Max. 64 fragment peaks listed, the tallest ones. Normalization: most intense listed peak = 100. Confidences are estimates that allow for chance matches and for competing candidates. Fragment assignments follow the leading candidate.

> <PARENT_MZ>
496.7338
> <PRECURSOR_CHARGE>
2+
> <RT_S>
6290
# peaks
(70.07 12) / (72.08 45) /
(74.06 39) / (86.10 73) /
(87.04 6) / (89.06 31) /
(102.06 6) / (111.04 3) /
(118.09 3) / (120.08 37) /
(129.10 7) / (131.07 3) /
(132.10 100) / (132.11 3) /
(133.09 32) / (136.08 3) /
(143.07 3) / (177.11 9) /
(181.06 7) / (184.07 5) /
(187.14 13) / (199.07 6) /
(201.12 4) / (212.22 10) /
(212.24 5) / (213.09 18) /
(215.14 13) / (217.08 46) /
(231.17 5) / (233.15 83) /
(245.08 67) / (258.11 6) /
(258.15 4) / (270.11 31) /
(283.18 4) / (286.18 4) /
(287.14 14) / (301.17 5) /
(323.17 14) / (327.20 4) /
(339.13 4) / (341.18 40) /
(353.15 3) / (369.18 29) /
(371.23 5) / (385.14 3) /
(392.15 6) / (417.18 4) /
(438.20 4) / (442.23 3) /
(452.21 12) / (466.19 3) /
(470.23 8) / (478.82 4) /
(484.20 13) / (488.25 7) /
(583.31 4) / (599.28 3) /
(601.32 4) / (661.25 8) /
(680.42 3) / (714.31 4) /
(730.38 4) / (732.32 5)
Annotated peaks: y1 (132.10); y2 (233.15); Imm-L/I (86.10); b2 (245.08); a2 (217.08); Imm-V (72.08); Imm-T (74.06); Imm-F (120.08); internal PDG (270.11); internal PDGV (369.18); internal PD (213.09); y2-H2O (215.14); Imm-P (70.07); internal PDGVT (470.23); b6 (661.25); b3 (392.15); Imm-E (102.06); y4-H2O (371.23); internal FPDG (417.18); y6-H2O (583.31); internal VT (201.12); y7-H2O (730.38); y6 (601.32); internal GVT (258.15)
Rank 1: DEFPDGVTL - 0.99
Modified residues: none | Formula: C44H65N9O17 | Explained intensity: 67% | Bonds covered: 5 of 8 | Organism: Homo sapiens

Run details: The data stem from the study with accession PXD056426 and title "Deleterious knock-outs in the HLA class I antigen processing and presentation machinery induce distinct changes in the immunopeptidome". Sampled organism(s): Homo sapiens. Sample conditions: strain: HAP1; material: cultured cells; extract: HLA class I immunopeptides (W6/32 immunoprecipitation). These are peptides measured without any protease digest. Fragmentation: HCD; instrument: Q Exactive HF.